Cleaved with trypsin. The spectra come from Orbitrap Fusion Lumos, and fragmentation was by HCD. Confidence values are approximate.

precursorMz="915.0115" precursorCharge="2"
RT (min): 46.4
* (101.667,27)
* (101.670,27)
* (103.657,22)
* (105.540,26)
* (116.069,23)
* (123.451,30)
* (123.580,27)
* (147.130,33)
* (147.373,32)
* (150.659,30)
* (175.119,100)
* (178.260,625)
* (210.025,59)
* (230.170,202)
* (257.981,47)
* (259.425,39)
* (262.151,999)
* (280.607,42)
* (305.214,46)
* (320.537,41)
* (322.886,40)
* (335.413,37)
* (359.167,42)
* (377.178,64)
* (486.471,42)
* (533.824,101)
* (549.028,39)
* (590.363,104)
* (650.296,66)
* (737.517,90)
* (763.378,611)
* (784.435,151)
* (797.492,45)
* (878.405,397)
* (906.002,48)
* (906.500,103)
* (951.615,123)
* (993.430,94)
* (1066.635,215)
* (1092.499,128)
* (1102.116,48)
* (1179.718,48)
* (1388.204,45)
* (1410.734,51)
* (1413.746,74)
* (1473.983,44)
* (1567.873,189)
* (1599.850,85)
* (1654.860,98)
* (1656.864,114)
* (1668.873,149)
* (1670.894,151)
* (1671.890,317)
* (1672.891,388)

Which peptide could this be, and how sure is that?
(tmtpro)-K(tmtpro)VDDIIC(cam)DSR (secure, 99%)

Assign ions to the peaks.
175.119 (y1) | 262.151 (y2) | 305.214 (whole tag) | 359.167 (y3-H2O) | 377.178 (y3) | 590.363 (b5^2+) | 650.296 (y5) | 737.517 (b1) | 763.378 (y6) | 784.435 (b8^2+) | 878.405 (y7) | 906.002 (precursor-H2O^2+) | 906.500 (precursor-NH3^2+) | 951.615 (b3) | 993.430 (y8) | 1066.635 (b4) | 1092.499 (y9) | 1179.718 (b5) | 1567.873 (b8)

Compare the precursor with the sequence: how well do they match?
A theoretical m/z of 915.0078 puts the error at +4.1 ppm.